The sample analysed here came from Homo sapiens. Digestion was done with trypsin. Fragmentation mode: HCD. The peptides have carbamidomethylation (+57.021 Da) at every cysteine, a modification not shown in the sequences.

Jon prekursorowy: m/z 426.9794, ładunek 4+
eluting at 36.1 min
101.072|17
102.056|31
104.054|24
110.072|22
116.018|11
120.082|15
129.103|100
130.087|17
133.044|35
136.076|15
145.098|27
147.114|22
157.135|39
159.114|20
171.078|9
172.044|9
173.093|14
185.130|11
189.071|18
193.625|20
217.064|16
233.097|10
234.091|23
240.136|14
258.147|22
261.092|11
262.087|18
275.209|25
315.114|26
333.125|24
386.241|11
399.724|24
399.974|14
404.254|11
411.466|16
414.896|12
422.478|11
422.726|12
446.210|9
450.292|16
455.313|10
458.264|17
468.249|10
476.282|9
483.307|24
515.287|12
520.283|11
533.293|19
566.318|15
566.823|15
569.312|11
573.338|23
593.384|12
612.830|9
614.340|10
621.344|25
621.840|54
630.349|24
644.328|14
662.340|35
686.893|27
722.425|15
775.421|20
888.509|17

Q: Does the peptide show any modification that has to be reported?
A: Modifications to report: none.

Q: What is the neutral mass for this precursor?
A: A neutral mass of 1703.888 Da follows from (m/z − 1.00728) × 4.

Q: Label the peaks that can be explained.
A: 147.114: y1 +K, 275.209: y2 +K, 404.254: y3 +E, 533.293: y4 +E, 662.340: y5 +E, 775.421: y6 +L, 888.509: y7 +L, 566.318: y9++ +DK, 630.349: y10++ +Q, 686.893: y11++ +L, 458.264: y11+++, 262.087: b2 +CT, 333.125: b3 +A, 446.210: b4 +L, 129.103: y1-H2O, 130.087: y1-NH3, 386.241: y3-H2O, 193.625: y3-H2O++, 515.287: y4-H2O, 258.147: y4-H2O++, 644.328: y5-H2O, 621.344: y10-H2O++, 621.840: y10-NH3++, 315.114: b3-H2O, 133.044: a1, 234.091: a2, 422.478: prec-H2O++++, 422.726: prec-NH3++++, 145.098: internal TA-CO, 157.135: internal AL-CO, 173.093: internal TA, 185.130: internal AL, 101.072: immonium Q, 102.056: immonium E, 566.823: y9++ M+1

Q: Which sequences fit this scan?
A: CTALQDKLLEEEKK (0.99)